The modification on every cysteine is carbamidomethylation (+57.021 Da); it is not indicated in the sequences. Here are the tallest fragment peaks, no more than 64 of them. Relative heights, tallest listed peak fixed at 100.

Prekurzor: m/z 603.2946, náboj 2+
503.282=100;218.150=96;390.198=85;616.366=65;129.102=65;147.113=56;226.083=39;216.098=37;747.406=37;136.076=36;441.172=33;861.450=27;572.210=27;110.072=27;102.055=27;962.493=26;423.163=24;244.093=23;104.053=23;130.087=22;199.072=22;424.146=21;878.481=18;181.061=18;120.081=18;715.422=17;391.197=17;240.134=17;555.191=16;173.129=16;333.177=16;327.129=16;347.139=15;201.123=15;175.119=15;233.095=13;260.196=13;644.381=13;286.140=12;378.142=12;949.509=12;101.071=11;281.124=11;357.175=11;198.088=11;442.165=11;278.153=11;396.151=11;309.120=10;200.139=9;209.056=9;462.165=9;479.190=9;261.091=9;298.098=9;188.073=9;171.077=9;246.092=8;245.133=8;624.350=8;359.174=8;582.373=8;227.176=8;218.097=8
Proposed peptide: ENTNMLLGDAK
Assignment confidence: almost certain
PTMs: none
Matched intensity: 65%
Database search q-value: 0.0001
Source protein: proton-translocating NAD(P)(+) transhydrogenase (DPMN_022561, A0A9D4SBT4)
Location: 155-165
Measured neutral mass: 1204.575 Da
Explained peaks: y5 at 503.282, y2 at 218.150, y4 at 390.198, y6 at 616.366, y1-H2O at 129.102, y1 at 147.113, b2-H2O at 226.083, a2 at 216.098, y7 at 747.406, b4-H2O at 441.172, y8 at 861.450, b5-H2O at 572.210, a1 at 102.055, y9 at 962.493, b2 at 244.093, M immonium at 104.053, y1-NH3 at 130.087, y3 at 333.177, b3-H2O at 327.129, int. TNM at 347.139, y2-NH3 at 201.123, int. LGD at 286.140, int. LGDA at 357.175, y2-H2O at 200.139, int. NM at 246.092, int. ML at 245.133, int. NML at 359.174, int. LL at 227.176, int. NM-CO at 218.097

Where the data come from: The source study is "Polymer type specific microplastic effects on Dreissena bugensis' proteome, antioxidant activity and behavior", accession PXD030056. In terms of species, the sample is from Dreissena rostriformis bugensis. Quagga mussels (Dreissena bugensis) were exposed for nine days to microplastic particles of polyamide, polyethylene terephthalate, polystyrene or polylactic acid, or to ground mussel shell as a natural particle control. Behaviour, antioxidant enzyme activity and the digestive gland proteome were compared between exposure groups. Digestion protease: trypsin. The spectra were recorded on Q Exactive HF-X.